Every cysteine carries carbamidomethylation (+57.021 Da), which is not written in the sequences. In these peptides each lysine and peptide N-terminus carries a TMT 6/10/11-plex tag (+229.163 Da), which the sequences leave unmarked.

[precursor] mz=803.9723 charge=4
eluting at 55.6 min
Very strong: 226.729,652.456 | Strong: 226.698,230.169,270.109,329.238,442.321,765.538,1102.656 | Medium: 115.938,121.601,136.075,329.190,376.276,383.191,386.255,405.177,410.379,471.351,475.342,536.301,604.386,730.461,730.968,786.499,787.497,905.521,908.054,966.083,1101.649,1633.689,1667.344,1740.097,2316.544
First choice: VIPIIPGDYSDLELKPVGMLEVK
Estimated confidence: 0.90
Error: -4.6 ppm
Matched intensity: 50%
Order taken from the database: P3-I4, P6-E13, L14-K15, P16-V17, G18-L20
Labelled peaks:
652.456	b_4
442.321	b_2
765.538	b_5
230.169	intact tag
270.109	int PGD
329.238	b_1
475.342	y_2
376.276	y_1
1101.649	y_8
604.386	y_3
786.499	y_10^2+
136.075	imm. Y
905.521	y_6
383.191	int IPGD

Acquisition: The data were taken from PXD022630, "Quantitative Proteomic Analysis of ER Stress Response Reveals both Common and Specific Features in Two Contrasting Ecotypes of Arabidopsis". The sample material stems from Arabidopsis thaliana. Experimental condition: material: whole seedlings. Enzyme: trypsin. The instrument in this experiment was Q Exactive; ions were fragmented by HCD.